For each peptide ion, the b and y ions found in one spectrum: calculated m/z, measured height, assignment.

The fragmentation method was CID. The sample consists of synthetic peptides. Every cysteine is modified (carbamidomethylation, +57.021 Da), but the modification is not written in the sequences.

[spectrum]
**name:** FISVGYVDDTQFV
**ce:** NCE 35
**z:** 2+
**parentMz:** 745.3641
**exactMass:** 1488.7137
• x:823.383; y:1.00; ann:y7+
• x:724.315; y:0.93; ann:y6+
• x:1225.573; y:0.76; ann:b11+
• x:667.345; y:0.60; ann:b6+
• x:766.413; y:0.45; ann:b7+
• x:1142.536; y:0.25; ann:y10+
• x:265.155; y:0.18; ann:y2+
• x:1043.468; y:0.18; ann:y9+
• x:348.192; y:0.11; ann:b3+
• x:881.440; y:0.11; ann:b8+
• x:996.467; y:0.11; ann:b9+
• x:1372.642; y:0.09; ann:b12+
• x:609.288; y:0.07; ann:y5+
• x:1097.515; y:0.07; ann:b10+
• x:494.261; y:0.05; ann:y4+
• x:986.447; y:0.05; ann:y8+
• x:261.160; y:0.04; ann:b2+
• x:393.213; y:0.04; ann:y3+
• x:447.260; y:0.04; ann:b4+
• x:504.282; y:0.04; ann:b5+

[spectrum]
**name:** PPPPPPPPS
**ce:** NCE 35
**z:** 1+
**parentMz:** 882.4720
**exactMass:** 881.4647
• x:688.366; y:1.00; ann:y7+
• x:494.261; y:0.57; ann:y5+
• x:300.155; y:0.08; ann:y3+
• x:397.208; y:0.03; ann:y4+
• x:591.314; y:0.03; ann:y6+
• x:777.429; y:0.01; ann:b8+

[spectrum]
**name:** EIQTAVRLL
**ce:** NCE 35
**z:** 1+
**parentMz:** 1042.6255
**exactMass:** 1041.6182
• x:913.583; y:1.00; ann:y8+
• x:798.447; y:0.84; ann:b7+
• x:911.531; y:0.49; ann:b8+
• x:800.499; y:0.09; ann:y7+
• x:571.393; y:0.08; ann:y5+
• x:642.346; y:0.07; ann:b6+
• x:672.440; y:0.07; ann:y6+
• x:401.287; y:0.06; ann:y3+
• x:500.355; y:0.06; ann:y4+
• x:543.277; y:0.06; ann:b5+
• x:472.240; y:0.03; ann:b4+
• x:371.193; y:0.02; ann:b3+

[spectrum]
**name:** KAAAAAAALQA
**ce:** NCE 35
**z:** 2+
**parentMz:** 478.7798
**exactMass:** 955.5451
• x:434.256; y:1.00; ann:b10++
• x:370.227; y:0.60; ann:b9++
• x:626.362; y:0.47; ann:b8+
• x:739.446; y:0.43; ann:b9+
• x:555.325; y:0.18; ann:b7+
• x:413.251; y:0.15; ann:b5+
• x:218.114; y:0.14; ann:y2+
• x:313.685; y:0.11; ann:b8++
• x:200.139; y:0.10; ann:b2+
• x:484.288; y:0.09; ann:b6+
• x:242.648; y:0.08; ann:b6++
• x:331.198; y:0.08; ann:y3+
• x:402.235; y:0.07; ann:y4+
• x:342.214; y:0.06; ann:b4+
• x:544.309; y:0.06; ann:y6+
• x:615.346; y:0.03; ann:y7+
• x:271.176; y:0.01; ann:b3+
• x:867.505; y:0.01; ann:b10+

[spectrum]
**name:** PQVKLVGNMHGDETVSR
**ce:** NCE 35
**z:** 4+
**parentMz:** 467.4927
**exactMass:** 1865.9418
• x:601.765; y:1.00; ann:y11++
• x:426.220; y:0.60; ann:b12+++
• x:651.299; y:0.38; ann:y12++
• x:591.310; y:0.35; ann:y5+
• x:547.951; y:0.33; ann:y15+++
• x:462.267; y:0.29; ann:y4+
• x:361.219; y:0.25; ann:y3+
• x:552.803; y:0.25; ann:b10++
• x:368.871; y:0.19; ann:b10+++
• x:450.712; y:0.19; ann:y8++
• x:453.282; y:0.19; ann:b4+
• x:502.917; y:0.17; ann:b14+++
• x:763.358; y:0.17; ann:y7+
• x:226.119; y:0.15; ann:b2+
• x:262.151; y:0.15; ann:y2+
• x:283.687; y:0.15; ann:b5++
• x:325.187; y:0.13; ann:b3+
• x:333.221; y:0.13; ann:b6++
• x:573.254; y:0.13; ann:y10++
• x:707.841; y:0.12; ann:y13++
• x:590.637; y:0.10; ann:y16+++
• x:382.183; y:0.08; ann:y7++
• x:387.878; y:0.08; ann:b11+++
• x:484.273; y:0.08; ann:b9++
• x:514.928; y:0.08; ann:y14+++
• x:581.313; y:0.08; ann:b11++
• x:703.348; y:0.08; ann:b13++
• x:706.337; y:0.08; ann:y6+
• x:753.872; y:0.08; ann:b14++
• x:227.145; y:0.06; ann:b4++
• x:418.753; y:0.06; ann:b8++
• x:434.535; y:0.06; ann:y12+++
• x:516.232; y:0.06; ann:y9++
• x:535.940; y:0.06; ann:b15+++
• x:564.951; y:0.06; ann:b16+++
• x:566.366; y:0.06; ann:b5+
• x:175.119; y:0.04; ann:y1+
• x:353.672; y:0.04; ann:y6++
• x:401.512; y:0.04; ann:y11+++
• x:638.827; y:0.04; ann:b12++
• x:665.434; y:0.04; ann:b6+
• x:344.491; y:0.02; ann:y9+++
• x:803.406; y:0.02; ann:b15++
• x:836.499; y:0.02; ann:b8+

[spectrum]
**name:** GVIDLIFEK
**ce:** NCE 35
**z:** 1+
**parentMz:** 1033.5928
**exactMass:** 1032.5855
• x:649.392; y:1.00; ann:y5+
• x:423.224; y:0.81; ann:y3+
• x:498.292; y:0.72; ann:b5+
• x:536.308; y:0.48; ann:y4+
• x:611.376; y:0.38; ann:b6+
• x:764.419; y:0.35; ann:y6+
• x:385.208; y:0.29; ann:b4+
• x:758.445; y:0.28; ann:b7+
• x:887.487; y:0.27; ann:b8+
• x:877.503; y:0.26; ann:y7+

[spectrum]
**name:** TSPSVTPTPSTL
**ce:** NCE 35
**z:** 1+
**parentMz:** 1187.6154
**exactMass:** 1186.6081
• x:999.536; y:1.00; ann:y10+
• x:615.335; y:0.81; ann:y6+
• x:716.383; y:0.60; ann:y7+
• x:417.234; y:0.25; ann:y4+
• x:771.388; y:0.16; ann:b8+
• x:1056.521; y:0.13; ann:b11+
• x:955.473; y:0.07; ann:b10+
• x:815.451; y:0.04; ann:y8+
• x:518.282; y:0.03; ann:y5+
• x:868.441; y:0.02; ann:b9+
• x:1086.568; y:0.02; ann:y11+
• x:573.288; y:0.01; ann:b6+
• x:902.483; y:0.01; ann:y9+